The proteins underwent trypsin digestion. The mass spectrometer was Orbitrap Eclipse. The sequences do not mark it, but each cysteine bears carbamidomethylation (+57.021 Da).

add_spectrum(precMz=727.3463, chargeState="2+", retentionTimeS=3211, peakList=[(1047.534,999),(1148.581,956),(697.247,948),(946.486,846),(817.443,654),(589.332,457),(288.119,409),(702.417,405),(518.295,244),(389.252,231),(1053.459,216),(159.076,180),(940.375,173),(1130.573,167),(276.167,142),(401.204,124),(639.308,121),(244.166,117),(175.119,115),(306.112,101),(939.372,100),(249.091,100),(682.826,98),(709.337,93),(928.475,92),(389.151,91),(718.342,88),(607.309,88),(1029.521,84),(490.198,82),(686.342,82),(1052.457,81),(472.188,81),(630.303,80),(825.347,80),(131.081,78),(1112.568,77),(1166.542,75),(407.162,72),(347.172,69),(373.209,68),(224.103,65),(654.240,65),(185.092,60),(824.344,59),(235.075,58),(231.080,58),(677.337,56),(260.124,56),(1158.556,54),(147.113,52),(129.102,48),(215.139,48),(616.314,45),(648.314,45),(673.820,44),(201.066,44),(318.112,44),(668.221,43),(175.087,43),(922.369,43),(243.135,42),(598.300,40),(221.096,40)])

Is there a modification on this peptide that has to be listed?
Yes. Modification entry: oxidation on M3.

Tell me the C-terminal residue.
Arginine (R).

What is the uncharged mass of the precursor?
The neutral mass is 1452.678 Da, from (m/z − 1.00728) × 2.

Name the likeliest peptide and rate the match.
ASM[+15.9949]TTEDLAELTR
ID confidence: almost certain

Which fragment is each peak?
a2 at 131.081; b2 at 159.076; y1 at 175.119; int. LT at 215.139; int. M[+15.9949]T-CO at 221.096; int. M[+15.9949]T-H2O at 231.080; int. SM[+15.9949] at 235.075; int. EL at 243.135; int. M[+15.9949]T at 249.091; y2 at 276.167; b3 at 306.112; b4-H2O at 389.151; y3 at 389.252; b4 at 407.162; b5-H2O at 490.198; y4 at 518.295; y5 at 589.332; y11-CH4SO^2+ at 616.314; y11-H2O^2+ at 639.308; y11^2+ at 648.314; y12-H2O^2+ at 682.826; y6 at 702.417; precursor-H2O^2+ at 718.342; y7 at 817.443; y8-H2O at 928.475; y8 at 946.486; y9-H2O at 1029.521; y9 at 1047.534; y10-H2O at 1130.573; y10 at 1148.581

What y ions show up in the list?
y1, y2, y3, y4, y5, y6, y7, y8, y9, y10 and y11.

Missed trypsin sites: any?
Zero missed sites.